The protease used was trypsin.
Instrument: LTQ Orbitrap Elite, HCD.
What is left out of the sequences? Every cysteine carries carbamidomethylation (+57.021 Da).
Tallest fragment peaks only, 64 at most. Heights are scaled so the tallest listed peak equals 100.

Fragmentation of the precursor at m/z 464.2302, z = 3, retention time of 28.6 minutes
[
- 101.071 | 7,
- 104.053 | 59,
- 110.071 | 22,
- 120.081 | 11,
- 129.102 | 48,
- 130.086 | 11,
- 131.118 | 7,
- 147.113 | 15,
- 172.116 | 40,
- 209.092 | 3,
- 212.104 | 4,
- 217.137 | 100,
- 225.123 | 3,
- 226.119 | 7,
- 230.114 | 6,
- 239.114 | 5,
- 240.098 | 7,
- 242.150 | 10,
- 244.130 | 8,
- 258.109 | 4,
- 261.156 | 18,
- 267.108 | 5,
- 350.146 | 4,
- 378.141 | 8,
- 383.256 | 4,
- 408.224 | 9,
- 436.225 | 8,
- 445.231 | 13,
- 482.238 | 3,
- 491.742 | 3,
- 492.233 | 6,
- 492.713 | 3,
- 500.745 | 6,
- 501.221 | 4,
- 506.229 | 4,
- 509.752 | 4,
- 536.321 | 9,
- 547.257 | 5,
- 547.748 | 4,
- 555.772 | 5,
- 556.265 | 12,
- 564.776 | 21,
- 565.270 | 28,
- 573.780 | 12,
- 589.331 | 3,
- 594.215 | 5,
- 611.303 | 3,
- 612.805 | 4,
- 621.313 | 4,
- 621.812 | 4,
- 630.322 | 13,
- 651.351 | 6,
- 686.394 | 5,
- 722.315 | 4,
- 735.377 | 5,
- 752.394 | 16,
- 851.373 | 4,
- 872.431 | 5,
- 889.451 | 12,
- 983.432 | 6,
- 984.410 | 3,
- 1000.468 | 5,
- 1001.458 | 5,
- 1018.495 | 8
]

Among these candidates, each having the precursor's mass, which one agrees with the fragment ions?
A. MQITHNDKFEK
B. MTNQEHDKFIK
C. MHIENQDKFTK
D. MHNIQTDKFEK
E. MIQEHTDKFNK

The answer is E, MIQEHTDKFNK.

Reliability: very strong, 99%
Assignments: 147.113 [y1]; 261.156 [y2]; 408.224 [y3]; 536.321 [y4]; 651.351 [y5]; 752.394 [y6]; 889.451 [y7]; 445.231 [y7 2+]; 1018.495 [y8]; 509.752 [y8 2+]; 573.780 [y9 2+]; 630.322 [y10 2+]; 492.233 [b8 2+]; 129.102 [y1-H2O]; 130.086 [y1-NH3]; 244.130 [y2-NH3]; 872.431 [y7-NH3]; 436.225 [y7-H2O 2+]; 500.745 [y8-H2O 2+]; 564.776 [y9-H2O 2+]; 565.270 [y9-NH3 2+]; 621.313 [y10-H2O 2+]; 621.812 [y10-NH3 2+]; 217.137 [a2]; 230.114 [internal QE-CO]; 239.114 [internal HT]; 240.098 [internal QE-H2O]; 242.150 [internal IQ]; 258.109 [internal QE]; 267.108 [internal EH]; 482.238 [internal HTDK]; 101.071 [imm(Q)]; 104.053 [imm(M)]; 110.071 [imm(H)]; 120.081 [imm(F)]